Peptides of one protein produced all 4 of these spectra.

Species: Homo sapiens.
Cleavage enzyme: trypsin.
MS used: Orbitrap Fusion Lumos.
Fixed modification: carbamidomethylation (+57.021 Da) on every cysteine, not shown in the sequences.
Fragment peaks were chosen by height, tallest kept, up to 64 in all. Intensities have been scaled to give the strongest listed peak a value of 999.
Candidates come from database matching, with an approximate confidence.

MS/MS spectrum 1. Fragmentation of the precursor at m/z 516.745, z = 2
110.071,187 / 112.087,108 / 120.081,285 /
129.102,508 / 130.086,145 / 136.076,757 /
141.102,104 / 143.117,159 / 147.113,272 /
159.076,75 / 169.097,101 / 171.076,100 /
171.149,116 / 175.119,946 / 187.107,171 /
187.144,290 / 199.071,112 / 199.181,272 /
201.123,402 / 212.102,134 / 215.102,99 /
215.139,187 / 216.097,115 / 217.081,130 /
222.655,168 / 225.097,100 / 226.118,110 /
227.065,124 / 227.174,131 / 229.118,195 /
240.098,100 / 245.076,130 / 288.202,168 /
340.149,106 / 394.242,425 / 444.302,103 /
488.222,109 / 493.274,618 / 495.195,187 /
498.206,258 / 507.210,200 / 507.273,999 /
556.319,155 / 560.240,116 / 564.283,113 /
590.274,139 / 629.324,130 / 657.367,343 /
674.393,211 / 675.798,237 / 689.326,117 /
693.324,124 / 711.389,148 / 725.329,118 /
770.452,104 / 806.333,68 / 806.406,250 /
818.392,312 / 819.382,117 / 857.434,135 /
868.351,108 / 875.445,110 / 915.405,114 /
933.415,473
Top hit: VS(fo)DLENEAK [good]
Peak assignments:
y1-H2O: 129.102
y8: 933.415
y2-NH3: 201.123
y7: 818.392
y1: 147.113
a2: 187.107
y1-NH3: 130.086
y5: 590.274
y8-H2O: 915.405
b2: 215.102

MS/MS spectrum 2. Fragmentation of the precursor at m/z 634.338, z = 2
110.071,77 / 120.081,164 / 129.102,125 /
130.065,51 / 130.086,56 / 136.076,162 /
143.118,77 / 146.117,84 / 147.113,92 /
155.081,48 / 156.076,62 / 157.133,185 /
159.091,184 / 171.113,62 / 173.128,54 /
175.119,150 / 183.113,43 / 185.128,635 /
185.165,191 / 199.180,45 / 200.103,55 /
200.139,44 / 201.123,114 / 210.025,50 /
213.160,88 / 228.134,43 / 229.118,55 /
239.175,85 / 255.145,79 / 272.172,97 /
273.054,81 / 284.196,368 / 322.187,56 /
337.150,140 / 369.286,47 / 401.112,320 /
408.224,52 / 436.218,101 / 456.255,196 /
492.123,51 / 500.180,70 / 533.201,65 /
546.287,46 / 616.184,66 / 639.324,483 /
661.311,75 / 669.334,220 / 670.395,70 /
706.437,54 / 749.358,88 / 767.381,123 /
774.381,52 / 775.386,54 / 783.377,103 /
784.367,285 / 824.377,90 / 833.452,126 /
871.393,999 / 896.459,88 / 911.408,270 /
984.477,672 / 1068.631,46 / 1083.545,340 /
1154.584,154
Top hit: IAVISDSYFPR [firm]
Peak assignments:
y7: 871.393
y8: 984.477
b2: 185.128
b3: 284.196
y9: 1083.545
y6: 784.367
y5: 669.334
internal-VI-CO: 185.165
a2: 157.133
imm(F): 120.081
imm(Y): 136.076
y10: 1154.584
y1: 175.119
internal-IS: 201.123
y2: 272.172
internal-VI: 213.160
y2-NH3: 255.145
internal-AV-CO: 143.118
internal-AV: 171.113
internal-IS-CO: 173.128
internal-IS-H2O: 183.113

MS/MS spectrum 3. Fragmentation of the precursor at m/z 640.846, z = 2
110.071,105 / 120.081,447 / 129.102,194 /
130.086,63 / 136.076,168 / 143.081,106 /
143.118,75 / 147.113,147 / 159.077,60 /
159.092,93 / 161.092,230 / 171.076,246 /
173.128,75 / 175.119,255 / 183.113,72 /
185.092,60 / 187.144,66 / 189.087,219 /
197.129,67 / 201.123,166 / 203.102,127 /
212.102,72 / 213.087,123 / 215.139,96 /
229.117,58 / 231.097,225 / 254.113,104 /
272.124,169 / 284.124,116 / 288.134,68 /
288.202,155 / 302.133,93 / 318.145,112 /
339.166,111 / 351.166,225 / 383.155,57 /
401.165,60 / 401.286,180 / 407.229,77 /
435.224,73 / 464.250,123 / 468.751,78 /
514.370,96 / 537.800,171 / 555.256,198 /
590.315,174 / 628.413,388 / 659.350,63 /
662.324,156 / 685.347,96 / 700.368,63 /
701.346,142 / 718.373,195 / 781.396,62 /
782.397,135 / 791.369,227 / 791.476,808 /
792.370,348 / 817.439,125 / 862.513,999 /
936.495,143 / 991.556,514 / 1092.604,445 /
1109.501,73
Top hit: TSTEAYNLLLR [firm]
Peak assignments:
y7: 862.513
y6: 791.476
y8: 991.556
y9: 1092.604
y5: 628.413
y1: 175.119
b2-H2O: 171.076
a2: 161.092
internal-TE: 231.097
b2: 189.087
y3: 401.286
y10(2+): 590.315
y9-H2O(2+): 537.800
b3-H2O: 272.124
imm(Y): 136.076
y2: 288.202
internal-TE-CO: 203.102
internal-TE-H2O: 213.087
internal-TEA-H2O: 284.124
y4: 514.370
internal-TEA: 302.133
b4-H2O: 401.165

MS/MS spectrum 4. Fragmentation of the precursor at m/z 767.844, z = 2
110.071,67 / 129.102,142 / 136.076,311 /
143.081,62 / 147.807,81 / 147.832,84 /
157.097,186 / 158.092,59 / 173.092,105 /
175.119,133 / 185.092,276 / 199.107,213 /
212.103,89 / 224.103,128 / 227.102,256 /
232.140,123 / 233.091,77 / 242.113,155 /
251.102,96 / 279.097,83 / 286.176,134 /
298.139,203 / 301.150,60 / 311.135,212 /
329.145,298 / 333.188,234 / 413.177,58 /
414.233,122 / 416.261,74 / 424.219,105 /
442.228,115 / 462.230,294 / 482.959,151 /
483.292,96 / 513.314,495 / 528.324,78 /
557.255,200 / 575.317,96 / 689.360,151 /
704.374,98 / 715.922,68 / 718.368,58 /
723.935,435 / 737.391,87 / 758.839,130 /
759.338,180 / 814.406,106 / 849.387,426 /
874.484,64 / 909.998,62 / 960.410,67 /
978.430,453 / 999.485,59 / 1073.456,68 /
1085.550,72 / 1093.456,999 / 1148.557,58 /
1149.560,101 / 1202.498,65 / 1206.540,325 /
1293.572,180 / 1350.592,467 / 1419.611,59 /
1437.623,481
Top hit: PSGSIDECNIETGR [firm]
Peak assignments:
y9: 1093.456
y13: 1437.623
y12: 1350.592
y8: 978.430
y7: 849.387
y10: 1206.540
b4: 329.145
y4: 462.230
b2: 185.092
y3: 333.188
b4-H2O: 311.135
b6: 557.255
a2: 157.097
precursor-H2O(2+) 13C: 759.338
y11: 1293.572
b3: 242.113
y6: 689.360
y1: 175.119
precursor-H2O(2+): 758.839
b3-H2O: 224.103
y2: 232.140
a5: 414.233
b5: 442.228
b5-H2O: 424.219
y5: 575.317
b10: 1073.456
y8-H2O: 960.410
b11: 1202.498
a4: 301.150
y1-NH3: 158.092
y13-H2O: 1419.611

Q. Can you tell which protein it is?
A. Laminin subunit gamma-1 (LAMC1, P11047).